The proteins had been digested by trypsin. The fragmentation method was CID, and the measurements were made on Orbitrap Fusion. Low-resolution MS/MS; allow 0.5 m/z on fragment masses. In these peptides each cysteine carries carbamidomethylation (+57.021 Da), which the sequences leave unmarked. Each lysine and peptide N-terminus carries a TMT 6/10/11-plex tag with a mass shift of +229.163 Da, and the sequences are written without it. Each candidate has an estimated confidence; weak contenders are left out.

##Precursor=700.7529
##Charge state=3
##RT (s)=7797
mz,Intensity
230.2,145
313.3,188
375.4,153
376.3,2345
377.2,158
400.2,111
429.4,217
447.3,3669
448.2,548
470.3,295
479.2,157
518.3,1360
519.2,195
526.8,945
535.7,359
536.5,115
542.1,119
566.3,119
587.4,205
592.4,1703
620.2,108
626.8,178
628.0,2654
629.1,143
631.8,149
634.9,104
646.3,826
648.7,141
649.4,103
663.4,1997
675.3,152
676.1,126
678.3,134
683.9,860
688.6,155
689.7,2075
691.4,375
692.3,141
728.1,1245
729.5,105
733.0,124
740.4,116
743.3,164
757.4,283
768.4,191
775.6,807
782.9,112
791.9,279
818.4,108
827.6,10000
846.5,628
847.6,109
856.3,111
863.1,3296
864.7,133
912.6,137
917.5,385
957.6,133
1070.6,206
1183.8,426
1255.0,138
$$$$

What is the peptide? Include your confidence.
INAGSALTLIAAEQAAK
Probability: 99%

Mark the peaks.
827.6 b15++, 447.3 y2, 863.1 b16++, 628.0 b11++, 376.3 y1, 663.4 b12++, 592.4 b10++, 518.3 y3, 728.1 b13++, 526.8 b9-H2O++, 646.3 y4, 775.6 y5, 846.5 y6, 448.2 y2 13C, 1183.8 b10, 917.5 y7, 535.7 b9++, 470.3 b8-H2O++, 757.4 y5-H2O, 791.9 b14++, 1070.6 b9, 519.2 y3 13C, 377.2 y1 13C, 847.6 y6 13C